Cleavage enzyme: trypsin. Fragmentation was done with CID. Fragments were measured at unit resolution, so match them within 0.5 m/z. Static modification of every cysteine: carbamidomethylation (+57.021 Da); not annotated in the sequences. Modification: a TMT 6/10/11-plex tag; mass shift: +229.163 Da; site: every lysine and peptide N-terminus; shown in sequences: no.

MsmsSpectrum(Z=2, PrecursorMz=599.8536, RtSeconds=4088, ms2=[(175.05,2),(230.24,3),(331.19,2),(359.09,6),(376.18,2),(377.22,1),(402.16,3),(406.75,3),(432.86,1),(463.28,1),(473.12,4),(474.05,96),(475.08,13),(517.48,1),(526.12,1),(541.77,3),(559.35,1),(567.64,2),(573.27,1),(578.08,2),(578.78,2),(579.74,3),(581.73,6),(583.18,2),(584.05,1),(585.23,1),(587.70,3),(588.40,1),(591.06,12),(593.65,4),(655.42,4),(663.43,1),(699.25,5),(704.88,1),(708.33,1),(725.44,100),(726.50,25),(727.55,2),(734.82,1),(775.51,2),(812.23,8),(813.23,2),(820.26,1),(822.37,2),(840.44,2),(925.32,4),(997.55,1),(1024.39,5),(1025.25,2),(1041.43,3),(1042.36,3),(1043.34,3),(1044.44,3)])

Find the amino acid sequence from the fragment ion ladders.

The 2+ precursor at m/z 599.8536 corresponds to a neutral mass of 1197.693 Da.

Here is the b series, read from the N-terminus and starting from a proton (1.007):
b1 359.09: +358.08 = E with the terminal +229.16
b2 474.05: +114.96 = D
b4 699.25: +225.20 = a mass that would fit P + Q
b5 812.23: +112.98 = L/I
b6 925.32: +113.09 = L/I
b7 1024.39: +99.07 = V
Gap between the last b ion and the whole peptide (MH+, less water): 156.30 = R

From these steps alone: ED{225.20}LLVR. L stands for leucine or isoleucine, which have the same mass.

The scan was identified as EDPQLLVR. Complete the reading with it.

- PQ: calculated 225.111, observed 225.20
The whole peptide comes to 1197.692 Da, against 1197.693 measured.

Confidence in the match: 99%
Explained peaks:
331.19: a1
359.09: b1
474.05: b2
475.08: b2 isotope
699.25: b4
725.44: y6
726.50: y6 isotope
812.23: b5
813.23: b5 isotope
840.44: y7
925.32: b6
1024.39: b7
1025.25: b7 isotope